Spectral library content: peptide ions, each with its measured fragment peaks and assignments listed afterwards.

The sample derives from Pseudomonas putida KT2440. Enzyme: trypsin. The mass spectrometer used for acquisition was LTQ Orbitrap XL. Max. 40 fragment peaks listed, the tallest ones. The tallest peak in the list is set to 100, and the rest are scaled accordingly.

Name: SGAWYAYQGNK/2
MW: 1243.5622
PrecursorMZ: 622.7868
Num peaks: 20
129.102 10 y1-H2O
136.075 5 imm Y
145.060 30 b2
159.091 100 imm W
171.076 9
187.085 4
216.097 17 b3
230.129 3 AW-CO internal
258.124 11 AW internal
318.176 20 y3
322.154 8
374.182 9 a4
402.177 11 b4
429.209 6 y4-NH3
446.236 9 y4
506.729 5 y8-NH3++
609.295 19 y5
680.333 46 y6
843.397 59 y7
1029.472 11 y8
Assignment confidence: confident

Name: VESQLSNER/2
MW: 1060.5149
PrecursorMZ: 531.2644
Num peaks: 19
84.081 5
86.097 54 imm L/I
102.055 3 imm E
129.102 19
175.119 26 y1
183.113 6
201.123 88 a2
216.098 8 SQ internal
229.118 65 b2
269.104 3
403.230 7
460.215 25
465.722 3
505.235 46 y4
618.318 45 y5
746.378 6 y6
832.425 10
833.411 100 y7
962.462 6
Assignment confidence: confident